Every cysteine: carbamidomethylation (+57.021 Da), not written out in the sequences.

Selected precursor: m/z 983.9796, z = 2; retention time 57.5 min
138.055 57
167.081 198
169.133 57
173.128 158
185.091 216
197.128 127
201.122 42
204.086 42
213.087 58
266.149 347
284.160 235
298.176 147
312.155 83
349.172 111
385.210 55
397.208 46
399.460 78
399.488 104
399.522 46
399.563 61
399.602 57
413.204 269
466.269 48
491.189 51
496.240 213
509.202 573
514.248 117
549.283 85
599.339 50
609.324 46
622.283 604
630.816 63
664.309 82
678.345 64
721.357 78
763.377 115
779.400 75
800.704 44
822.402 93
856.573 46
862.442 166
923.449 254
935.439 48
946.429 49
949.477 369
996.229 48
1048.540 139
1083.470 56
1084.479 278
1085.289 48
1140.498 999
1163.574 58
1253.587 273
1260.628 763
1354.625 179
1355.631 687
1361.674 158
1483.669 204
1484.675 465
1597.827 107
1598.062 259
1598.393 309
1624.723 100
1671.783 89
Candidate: SLPSVETLGCTTVICSDK
Confidence: 99%
Next best: -
Precursor mass error: +3.0 ppm
Cleavages seen: 14 of 17
Species: Schistosoma mansoni
Residues the ladder does not order: S1-L2, S16-K18
Fragment matches:
349.17  y(3)
509.20  y(4)
622.28  y(5)
721.36  y(6)
822.40  y(7)
923.45  y(8)
1083.47  y(9)
1140.50  y(10)
1253.59  y(11)
1354.63  y(12)
1483.67  y(13)
201.12  b(2)
298.18  b(3)
385.21  b(4)
491.19  y(4)-H2O
466.27  b(5)-H2O
173.13  a(2)
266.15  internal-PSV-H2O
284.16  internal-PSV
413.20  internal-PSVE
514.25  internal-PSVET

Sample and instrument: Sample from Schistosoma mansoni. Conditions of this sample: material: esophageal fragment of adult worm; time: adult, 45 days after mouse infection. The protease here was trypsin. Which instrument? Q Exactive HF.